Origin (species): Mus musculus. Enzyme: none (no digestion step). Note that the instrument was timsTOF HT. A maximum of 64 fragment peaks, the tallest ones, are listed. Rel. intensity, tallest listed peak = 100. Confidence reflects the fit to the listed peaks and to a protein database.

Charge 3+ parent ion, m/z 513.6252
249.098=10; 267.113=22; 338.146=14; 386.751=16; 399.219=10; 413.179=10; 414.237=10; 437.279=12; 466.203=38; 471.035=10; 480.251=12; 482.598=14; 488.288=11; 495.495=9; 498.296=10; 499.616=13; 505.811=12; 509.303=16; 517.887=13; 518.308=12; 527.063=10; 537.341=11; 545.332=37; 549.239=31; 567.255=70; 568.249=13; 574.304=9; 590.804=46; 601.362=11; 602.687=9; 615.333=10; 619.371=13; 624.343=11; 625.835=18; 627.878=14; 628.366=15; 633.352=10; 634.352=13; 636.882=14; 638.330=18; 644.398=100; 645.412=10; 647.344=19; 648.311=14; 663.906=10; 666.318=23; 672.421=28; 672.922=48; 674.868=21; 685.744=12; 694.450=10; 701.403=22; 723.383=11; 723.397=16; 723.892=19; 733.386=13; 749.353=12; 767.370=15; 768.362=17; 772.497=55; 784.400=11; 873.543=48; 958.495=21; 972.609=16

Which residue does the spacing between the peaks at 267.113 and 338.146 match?
Difference 71.033, in line with alanine (A) (residue mass 71.037).

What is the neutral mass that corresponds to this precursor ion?
By the relation M = (m/z − 1.00728) × 3, M is 1537.854 Da.

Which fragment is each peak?
249.098 b2-H2O
267.113 b2
338.146 b3
386.751 y7^2
414.237 internal KVGE
437.279 y8^2
466.203 b5
537.341 y10^2
545.332 y5
549.239 b6-H2O
567.255 b6
590.804 b12^2
601.362 y12^2
627.878 y13-H2O^2
628.366 y13-NH3^2
636.882 y13^2
638.330 b13-H2O^2
644.398 y6
647.344 b13^2
648.311 b7-H2O
666.318 b7
701.403 y14^2
749.353 b8-H2O
767.370 b8
772.497 y7
873.543 y8
972.609 y9

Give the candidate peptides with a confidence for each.
HEAAGTVTKVGELVK 0.99

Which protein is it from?
Sorbitol dehydrogenase (Sord, Q64442), residues 70 to 84.

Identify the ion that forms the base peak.
Peak at m/z 644.398, assigned y6: the last 6 residues (VGELVK), charge 1+.